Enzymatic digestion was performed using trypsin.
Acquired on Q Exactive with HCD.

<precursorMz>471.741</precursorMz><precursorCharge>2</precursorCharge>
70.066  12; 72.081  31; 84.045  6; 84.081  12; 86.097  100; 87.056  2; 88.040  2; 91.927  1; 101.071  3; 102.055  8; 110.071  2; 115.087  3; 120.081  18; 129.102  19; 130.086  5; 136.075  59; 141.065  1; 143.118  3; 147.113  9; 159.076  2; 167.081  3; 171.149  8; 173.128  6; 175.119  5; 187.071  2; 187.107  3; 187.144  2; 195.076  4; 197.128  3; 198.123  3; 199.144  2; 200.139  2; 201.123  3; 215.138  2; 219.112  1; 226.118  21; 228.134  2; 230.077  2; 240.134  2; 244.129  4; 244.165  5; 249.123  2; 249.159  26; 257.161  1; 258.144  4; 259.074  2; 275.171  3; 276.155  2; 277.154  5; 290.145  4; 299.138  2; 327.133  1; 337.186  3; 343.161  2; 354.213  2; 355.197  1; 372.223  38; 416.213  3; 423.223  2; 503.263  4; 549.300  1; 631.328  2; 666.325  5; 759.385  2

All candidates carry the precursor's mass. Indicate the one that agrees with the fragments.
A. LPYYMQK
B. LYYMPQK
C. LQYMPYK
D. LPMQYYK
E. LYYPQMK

Pick B, LYYMPQK.

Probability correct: 99%
Fragment annotation: Imm-L/I 86.10, Imm-Y 136.08, y3 372.22, a2 249.16, int(PQ) 226.12, y1-H2O 129.10, Imm-P 70.07, Imm-K-NH3 84.08, y1 147.11, Imm-Q-NH3 84.05, y5 666.33, b2 277.15, y1-NH3 130.09, y4 503.26, y2-NH3 258.14, int(PQ-CO) 198.12, y2 275.17, Imm-Q 101.07, int(YY-CO) 299.14, y3-H2O 354.21, y2-H2O 257.16, int(YY) 327.13, y3-NH3 355.20